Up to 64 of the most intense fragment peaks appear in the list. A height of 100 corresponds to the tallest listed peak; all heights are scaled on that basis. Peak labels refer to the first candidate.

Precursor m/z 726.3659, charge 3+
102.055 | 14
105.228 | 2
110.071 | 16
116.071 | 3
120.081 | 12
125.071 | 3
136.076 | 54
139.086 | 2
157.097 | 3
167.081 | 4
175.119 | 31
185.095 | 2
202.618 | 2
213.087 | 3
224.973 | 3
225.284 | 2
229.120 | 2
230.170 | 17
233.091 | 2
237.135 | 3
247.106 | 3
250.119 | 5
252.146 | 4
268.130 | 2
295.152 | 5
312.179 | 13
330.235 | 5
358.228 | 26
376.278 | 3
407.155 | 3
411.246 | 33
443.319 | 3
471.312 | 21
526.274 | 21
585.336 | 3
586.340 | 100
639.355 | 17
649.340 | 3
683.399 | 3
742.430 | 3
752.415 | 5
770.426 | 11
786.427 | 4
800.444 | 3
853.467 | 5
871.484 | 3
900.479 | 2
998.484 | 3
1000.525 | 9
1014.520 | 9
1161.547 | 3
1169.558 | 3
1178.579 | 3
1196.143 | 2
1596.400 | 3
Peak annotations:
m/z 175.119: y1 +R
m/z 312.179: y2 +H
m/z 411.246: y3 +V
m/z 526.274: y4 +D
m/z 639.355: y5 +I
m/z 786.427: y6 +F
m/z 900.479: y7 +N
m/z 1014.520: y8 +N
m/z 358.228: b1 +[TMT6plex]-Q
m/z 471.312: b2 +I
m/z 586.340: b3 +D
m/z 683.399: b4 +P
m/z 770.426: b5 +S
m/z 871.484: b6 +T
m/z 1000.525: b7 +E
m/z 295.152: y2-NH3
m/z 752.415: b5-H2O
m/z 853.467: b6-H2O
m/z 330.235: a1
m/z 443.319: a2
m/z 742.430: a5
m/z 213.087: int. DP
m/z 229.120: int. ID
m/z 237.135: int. VH
m/z 407.155: int. EYN
m/z 102.055: immonium E
m/z 110.071: immonium H
m/z 120.081: immonium F
m/z 136.076: immonium Y
m/z 230.170: intact tag
Proposed peptide: [TMT6plex]-QIDPSTEYNNFIDVHR - confident
Molecular formula: C93[13C]4H146N25[15N]O31 | Error: +0.3 ppm | Share of listed intensity explained: 87% | Bond coverage: 15 of 15 | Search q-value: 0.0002 | Organism: Homo sapiens | Stretches of unproven order: none

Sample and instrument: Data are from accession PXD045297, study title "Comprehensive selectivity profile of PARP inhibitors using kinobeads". The sample is from Homo sapiens. Sample details: material: lysate mix of HEK293, K-562, HepG2 cells and placenta; method: kinobeads pull-down, TMT labelled. The digesting enzyme was trypsin.